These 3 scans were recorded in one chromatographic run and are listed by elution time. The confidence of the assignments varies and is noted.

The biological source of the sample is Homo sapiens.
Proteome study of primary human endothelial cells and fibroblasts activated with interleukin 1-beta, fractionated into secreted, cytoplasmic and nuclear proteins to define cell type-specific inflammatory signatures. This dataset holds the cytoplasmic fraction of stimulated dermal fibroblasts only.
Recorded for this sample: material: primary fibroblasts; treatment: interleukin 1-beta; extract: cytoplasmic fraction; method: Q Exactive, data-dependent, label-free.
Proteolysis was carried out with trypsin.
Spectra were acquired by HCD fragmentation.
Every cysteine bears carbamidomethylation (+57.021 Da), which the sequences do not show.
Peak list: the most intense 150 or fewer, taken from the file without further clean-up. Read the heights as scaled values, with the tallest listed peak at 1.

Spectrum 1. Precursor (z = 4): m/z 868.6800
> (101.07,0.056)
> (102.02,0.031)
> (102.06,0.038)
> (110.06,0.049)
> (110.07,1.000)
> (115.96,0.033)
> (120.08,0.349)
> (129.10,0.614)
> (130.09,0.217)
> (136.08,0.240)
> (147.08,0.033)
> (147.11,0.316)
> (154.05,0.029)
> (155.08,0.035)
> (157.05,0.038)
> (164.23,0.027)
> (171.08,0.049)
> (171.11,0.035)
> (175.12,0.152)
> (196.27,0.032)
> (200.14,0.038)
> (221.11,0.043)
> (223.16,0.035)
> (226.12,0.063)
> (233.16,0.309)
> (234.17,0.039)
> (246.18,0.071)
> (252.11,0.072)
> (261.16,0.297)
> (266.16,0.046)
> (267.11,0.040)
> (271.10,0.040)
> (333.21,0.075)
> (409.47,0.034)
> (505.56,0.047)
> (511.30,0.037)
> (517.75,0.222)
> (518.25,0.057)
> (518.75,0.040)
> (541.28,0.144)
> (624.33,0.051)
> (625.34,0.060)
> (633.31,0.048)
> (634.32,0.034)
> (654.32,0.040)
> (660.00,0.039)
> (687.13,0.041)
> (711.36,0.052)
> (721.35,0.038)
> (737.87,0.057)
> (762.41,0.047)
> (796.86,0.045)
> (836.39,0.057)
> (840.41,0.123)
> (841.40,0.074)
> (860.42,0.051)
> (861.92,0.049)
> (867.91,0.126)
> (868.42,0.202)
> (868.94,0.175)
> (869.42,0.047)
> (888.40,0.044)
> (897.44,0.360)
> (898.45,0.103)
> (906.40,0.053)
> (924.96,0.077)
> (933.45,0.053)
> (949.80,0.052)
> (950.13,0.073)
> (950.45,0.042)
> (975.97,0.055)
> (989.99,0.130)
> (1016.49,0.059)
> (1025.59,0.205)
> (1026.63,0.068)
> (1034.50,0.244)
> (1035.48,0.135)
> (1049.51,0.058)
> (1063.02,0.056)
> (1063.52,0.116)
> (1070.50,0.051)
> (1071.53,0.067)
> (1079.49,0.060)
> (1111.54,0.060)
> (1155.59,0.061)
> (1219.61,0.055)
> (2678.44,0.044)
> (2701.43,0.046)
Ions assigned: y1 = 147.11, y2 = 246.18, y3 = 333.21, y5 = 624.33, y7 = 840.41, y8 = 897.44, y9 = 1034.50, y9 2+ = 517.75, y17 2+ = 989.99, b2 = 261.16, b4 = 511.30, b5 = 625.34, b6 = 762.41, b11 2+ = 711.36, b15 2+ = 924.96, b16 3+ = 660.00, b17 2+ = 1063.02, b24 3+ = 949.80, y1-H2O = 129.10, y1-NH3 = 130.09, y9-H2O = 1016.49, b12-H2O 2+ = 737.87, a2 = 233.16, KA internal = 200.14, HN internal = 252.11, HK internal = 266.16, HE internal = 267.11, imm(Q) = 101.07, imm(E) = 102.06, imm(H) = 110.07, imm(F) = 120.08, imm(Y) = 136.08, y9 2+ 13C = 518.25, y8 13C = 898.45, b24 3+ 13C = 950.13, b17 2+ 13C = 1063.52
Best candidate: LFIHNHEQHHKAQVEEFLAQHGSEYQSVK via the M+1 peak (confidence 80%); alternatively LFIHNHEQHHKAQ[Deamidated]VEEFLAQHGSEYQSVK (confidence 10%); alternatively none of these (confidence 10%)

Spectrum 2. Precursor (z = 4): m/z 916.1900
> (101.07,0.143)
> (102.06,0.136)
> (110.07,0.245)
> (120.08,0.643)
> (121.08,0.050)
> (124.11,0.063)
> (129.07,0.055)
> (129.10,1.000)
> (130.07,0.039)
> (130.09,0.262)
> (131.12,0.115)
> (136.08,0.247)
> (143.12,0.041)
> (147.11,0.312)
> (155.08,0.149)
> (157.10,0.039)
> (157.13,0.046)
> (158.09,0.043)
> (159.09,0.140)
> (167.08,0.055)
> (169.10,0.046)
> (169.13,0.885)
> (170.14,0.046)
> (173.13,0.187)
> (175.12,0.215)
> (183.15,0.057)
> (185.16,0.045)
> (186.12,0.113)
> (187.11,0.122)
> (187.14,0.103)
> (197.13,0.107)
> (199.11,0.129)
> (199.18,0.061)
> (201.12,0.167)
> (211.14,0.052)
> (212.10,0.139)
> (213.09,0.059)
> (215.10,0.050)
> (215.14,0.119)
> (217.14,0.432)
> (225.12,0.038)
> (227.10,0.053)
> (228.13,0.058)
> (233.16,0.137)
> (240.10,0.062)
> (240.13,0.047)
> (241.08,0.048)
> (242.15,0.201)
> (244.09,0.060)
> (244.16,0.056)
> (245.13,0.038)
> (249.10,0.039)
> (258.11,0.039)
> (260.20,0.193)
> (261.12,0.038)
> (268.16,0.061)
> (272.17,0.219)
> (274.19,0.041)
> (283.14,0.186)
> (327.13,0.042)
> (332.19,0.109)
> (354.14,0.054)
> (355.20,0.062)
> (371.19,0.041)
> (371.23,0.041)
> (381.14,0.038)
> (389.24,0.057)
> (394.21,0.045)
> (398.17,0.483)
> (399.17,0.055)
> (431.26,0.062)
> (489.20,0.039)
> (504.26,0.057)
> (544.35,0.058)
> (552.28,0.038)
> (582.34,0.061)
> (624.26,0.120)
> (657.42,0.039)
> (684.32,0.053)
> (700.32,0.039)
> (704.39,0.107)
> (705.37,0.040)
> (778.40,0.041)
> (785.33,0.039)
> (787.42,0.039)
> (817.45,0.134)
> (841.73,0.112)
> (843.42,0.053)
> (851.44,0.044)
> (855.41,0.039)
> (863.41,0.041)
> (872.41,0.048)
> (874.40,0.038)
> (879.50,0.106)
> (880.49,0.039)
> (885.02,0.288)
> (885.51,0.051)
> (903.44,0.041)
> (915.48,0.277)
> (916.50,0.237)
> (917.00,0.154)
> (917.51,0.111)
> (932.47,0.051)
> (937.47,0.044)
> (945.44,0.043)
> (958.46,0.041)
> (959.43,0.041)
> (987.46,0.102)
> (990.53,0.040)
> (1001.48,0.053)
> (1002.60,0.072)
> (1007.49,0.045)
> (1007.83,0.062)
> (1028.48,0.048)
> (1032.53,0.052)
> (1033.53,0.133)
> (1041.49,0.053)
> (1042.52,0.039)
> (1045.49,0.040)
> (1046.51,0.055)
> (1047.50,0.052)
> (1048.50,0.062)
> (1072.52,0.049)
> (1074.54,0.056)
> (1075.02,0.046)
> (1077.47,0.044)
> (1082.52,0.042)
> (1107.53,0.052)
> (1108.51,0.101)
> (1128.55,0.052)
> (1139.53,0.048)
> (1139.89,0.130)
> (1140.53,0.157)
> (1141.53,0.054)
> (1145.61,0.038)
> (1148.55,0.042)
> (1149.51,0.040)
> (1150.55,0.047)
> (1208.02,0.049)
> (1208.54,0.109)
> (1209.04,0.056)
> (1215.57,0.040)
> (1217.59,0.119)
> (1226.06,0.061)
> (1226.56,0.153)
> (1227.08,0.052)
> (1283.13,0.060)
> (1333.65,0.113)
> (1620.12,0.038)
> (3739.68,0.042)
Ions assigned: y1 = 147.11, y2 = 260.20, y3 = 389.24, y4 = 504.26, y6 = 704.39, y7 = 817.45, y9 = 1002.60, y16 2+ = 937.47, y17 2+ = 1001.48, y18 2+ = 1075.02, y19 2+ = 1140.53, y21 2+ = 1226.56, y22 2+ = 1283.13, y23 2+ = 1333.65, y26 3+ = 1007.49, y29 3+ = 1107.53, y30 3+ = 1139.89, b2 = 245.13, y1-H2O = 129.10, y1-NH3 = 130.09, y3-H2O = 371.23, y21-H2O 2+ = 1217.59, a2 = 217.14, PGQ internal = 283.14, PEK internal = 355.20, PGQD internal = 398.17, PGQDPE internal = 624.26, imm(Q) = 101.07, imm(E) = 102.06, imm(F) = 120.08, imm(F) 13C = 121.08, PGQD internal 13C = 399.17, y26 3+ 13C = 1007.83
Best candidate: LMPGQDPEKTIGDMFQNQDRN[Deamidated]QDGKITVDELK (confidence 35%); alternatively LMPGQDPEKTIGDMFQN[Deamidated]QDRNQDGKITVDELK (confidence 20%); alternatively LMPGQDPEKTIGDMFQNQDRNQ[Deamidated]DGKITVDELK (confidence 20%); alternatively LMPGQDPEKTIGDMFQNQ[Deamidated]DRNQDGKITVDELK (confidence 20%)
Localization is not certain.

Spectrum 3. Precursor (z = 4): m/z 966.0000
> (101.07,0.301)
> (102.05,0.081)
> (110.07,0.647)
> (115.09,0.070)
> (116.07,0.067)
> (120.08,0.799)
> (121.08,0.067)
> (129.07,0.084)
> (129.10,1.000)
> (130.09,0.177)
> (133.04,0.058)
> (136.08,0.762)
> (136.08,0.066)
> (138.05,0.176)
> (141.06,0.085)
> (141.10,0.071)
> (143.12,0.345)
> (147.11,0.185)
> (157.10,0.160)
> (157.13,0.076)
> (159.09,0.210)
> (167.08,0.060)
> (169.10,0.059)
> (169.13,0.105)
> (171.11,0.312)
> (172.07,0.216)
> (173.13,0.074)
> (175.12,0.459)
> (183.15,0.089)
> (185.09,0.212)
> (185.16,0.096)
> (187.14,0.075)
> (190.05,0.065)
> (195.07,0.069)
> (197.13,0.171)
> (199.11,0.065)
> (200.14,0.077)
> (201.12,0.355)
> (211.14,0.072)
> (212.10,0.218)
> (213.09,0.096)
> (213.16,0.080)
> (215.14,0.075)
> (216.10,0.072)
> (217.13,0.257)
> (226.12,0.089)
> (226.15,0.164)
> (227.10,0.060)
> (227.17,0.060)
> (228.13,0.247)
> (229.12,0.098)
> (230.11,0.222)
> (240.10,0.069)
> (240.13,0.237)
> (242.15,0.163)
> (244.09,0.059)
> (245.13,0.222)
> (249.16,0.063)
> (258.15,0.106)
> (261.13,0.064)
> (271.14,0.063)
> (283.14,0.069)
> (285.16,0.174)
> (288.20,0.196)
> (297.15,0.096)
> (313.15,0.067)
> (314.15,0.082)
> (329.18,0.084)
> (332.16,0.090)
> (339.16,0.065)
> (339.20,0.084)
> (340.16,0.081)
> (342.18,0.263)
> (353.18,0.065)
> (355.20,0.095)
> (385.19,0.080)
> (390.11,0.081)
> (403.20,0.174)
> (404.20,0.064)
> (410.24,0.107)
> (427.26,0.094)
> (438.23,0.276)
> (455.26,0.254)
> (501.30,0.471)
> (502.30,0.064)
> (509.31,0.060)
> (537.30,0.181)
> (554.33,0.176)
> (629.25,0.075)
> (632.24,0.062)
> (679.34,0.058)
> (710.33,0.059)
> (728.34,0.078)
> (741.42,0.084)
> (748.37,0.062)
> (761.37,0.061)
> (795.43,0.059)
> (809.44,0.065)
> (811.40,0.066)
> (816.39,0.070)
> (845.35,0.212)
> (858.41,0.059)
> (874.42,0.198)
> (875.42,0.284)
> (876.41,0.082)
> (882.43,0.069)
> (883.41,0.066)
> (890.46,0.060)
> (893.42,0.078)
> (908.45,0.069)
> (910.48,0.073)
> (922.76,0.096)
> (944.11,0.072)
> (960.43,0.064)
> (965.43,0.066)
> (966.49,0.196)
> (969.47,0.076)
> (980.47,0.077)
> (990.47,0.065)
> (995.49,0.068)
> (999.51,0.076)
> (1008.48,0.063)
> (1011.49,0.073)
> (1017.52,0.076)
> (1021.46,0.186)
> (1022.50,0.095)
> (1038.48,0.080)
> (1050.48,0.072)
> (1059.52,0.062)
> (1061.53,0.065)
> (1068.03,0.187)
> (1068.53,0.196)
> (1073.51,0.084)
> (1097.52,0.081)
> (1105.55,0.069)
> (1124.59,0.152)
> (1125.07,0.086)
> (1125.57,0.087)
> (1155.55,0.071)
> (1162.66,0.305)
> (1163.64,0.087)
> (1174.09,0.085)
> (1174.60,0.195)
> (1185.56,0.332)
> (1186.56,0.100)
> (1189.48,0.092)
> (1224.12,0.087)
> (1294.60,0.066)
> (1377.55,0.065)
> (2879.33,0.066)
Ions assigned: y1 = 147.11, y4 = 501.30, y10 = 1162.66, y18 2+ = 1068.03, b2 = 171.11, b3 = 228.13, b4 = 342.18, b5 = 455.26, b6 = 554.33, b12 = 1185.56, y1-H2O = 129.10, y1-NH3 = 130.09, y2-H2O = 258.15, y4-H2O 2+ = 242.15, y18-NH3 2+ = 1059.52, b5-NH3 = 438.23, b6-NH3 = 537.30, b9-H2O = 795.43, a2 = 143.12, a3 = 200.14, a5 = 427.26, VGN internal = 271.14, GNI internal = 285.16, TQV internal = 329.18, PKE internal = 355.20, NCD internal = 390.11, imm(Q) = 101.07, imm(E) = 102.05, imm(H) = 110.07, imm(F) = 120.08, imm(C(cam)) = 133.04, imm(F) 13C = 121.08, y4 13C = 502.30, b12 13C = 1186.56
Best candidate: AVGNIVTGTDEQTQVVLNCDVLSHFPNLLSHPKEK via the M+1 peak (confidence 80%); alternatively AVGNIVTGTDEQTQVVLNCDVLSHFPN[Deamidated]LLSHPKEK (confidence 5%); alternatively none of these (confidence 15%)